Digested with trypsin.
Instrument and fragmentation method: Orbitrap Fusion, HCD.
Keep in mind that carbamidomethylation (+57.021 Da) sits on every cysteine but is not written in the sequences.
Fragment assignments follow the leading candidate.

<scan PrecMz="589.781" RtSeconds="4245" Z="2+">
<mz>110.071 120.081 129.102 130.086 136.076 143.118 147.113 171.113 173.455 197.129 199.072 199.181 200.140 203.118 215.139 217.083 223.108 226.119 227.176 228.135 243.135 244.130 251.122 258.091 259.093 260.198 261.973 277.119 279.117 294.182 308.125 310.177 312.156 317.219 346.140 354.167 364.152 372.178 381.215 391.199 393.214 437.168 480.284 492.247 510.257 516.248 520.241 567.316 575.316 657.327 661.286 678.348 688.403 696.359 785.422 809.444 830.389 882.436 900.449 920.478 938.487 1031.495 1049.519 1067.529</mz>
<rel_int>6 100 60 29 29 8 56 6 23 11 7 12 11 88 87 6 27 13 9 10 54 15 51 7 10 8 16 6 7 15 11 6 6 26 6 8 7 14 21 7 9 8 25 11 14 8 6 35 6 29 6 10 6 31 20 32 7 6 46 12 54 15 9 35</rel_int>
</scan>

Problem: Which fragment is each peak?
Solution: y1 +K at 147.113, y2 +F at 294.182, y3 +S at 381.215, y4 +E at 510.257, y5 +F at 657.327, y6 +K at 785.422, y6^2+ at 393.214, y7 +D at 900.449, y8 +M at 1031.495, y8^2+ at 516.248, b2 +FM at 279.117, y1-H2O at 129.102, y1-NH3 at 130.086, y4-H2O at 492.247, y7-H2O at 882.436, a2 at 251.122, internal FES-H2O at 346.140, internal FES at 364.152, internal DKF at 391.199, internal DKFE at 520.241, immonium F at 120.081

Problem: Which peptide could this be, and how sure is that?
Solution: FMDKFESFK
Assignment confidence: 99%
Next best: none close

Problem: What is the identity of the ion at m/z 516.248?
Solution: The signal at m/z 516.248 corresponds to y8^2+, namely the last 8 residues (MDKFESFK), charge 2+.

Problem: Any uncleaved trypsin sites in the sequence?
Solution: Missed after K4; count 1.

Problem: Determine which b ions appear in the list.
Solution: b2.

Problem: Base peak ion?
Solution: The peak at m/z 120.081 is assigned to immonium F, which represents the immonium ion of phenylalanine.